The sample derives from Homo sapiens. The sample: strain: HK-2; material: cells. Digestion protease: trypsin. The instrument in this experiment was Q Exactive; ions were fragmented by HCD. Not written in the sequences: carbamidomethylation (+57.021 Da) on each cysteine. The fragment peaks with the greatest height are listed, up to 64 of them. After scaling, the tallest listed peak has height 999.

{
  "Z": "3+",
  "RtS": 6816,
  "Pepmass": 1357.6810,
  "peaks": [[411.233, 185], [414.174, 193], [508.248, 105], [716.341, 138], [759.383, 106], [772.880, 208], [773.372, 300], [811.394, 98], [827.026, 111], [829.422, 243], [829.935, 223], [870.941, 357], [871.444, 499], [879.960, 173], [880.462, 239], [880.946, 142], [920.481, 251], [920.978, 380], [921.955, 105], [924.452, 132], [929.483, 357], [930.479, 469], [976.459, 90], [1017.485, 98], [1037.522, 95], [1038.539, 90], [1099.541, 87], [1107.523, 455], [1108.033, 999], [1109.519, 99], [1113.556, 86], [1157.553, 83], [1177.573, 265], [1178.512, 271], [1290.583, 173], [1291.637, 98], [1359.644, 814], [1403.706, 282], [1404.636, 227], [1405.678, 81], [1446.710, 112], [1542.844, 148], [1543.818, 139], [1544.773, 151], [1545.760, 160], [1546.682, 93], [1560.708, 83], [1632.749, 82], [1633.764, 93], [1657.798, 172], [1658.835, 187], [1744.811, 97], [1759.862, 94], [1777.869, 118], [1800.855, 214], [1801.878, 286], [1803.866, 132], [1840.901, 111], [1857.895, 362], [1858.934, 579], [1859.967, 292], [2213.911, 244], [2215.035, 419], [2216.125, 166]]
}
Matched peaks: 1108.033 -> y21^2+ iso1 | 871.444 -> b15-18^2+ iso1 | 1107.523 -> y21^2+ | 920.978 -> b16-18^2+ iso1 | 870.941 -> b15-18^2+ | 929.483 -> b16^2+ | 1403.706 -> y11 | 920.481 -> b16-18^2+ | 829.422 -> b14^2+ | 1800.855 -> y16 | 772.880 -> b13^2+ | 1290.583 -> y10 | 1657.798 -> b14 | 716.341 -> b12^2+ | 1840.901 -> b16-17 | 508.248 -> b4 | 1017.485 -> y8 | 976.459 -> b8
Ranked matches:
1. KYSEPLEEHGNFLITVPGGSDGPSGVLICSENYITYK (prob. 90%)
PTMs: only the fixed ones | Chemical formula: C182H276N44O60S | Theoretical neutral mass: 4069.9619 Da | Precursor mass error: +14.5 ppm | Explained intensity: 37% | Bond coverage: 10 of 36 | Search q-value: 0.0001 | Protein's organism: Homo sapiens | Neutral mass: 4070.021 Da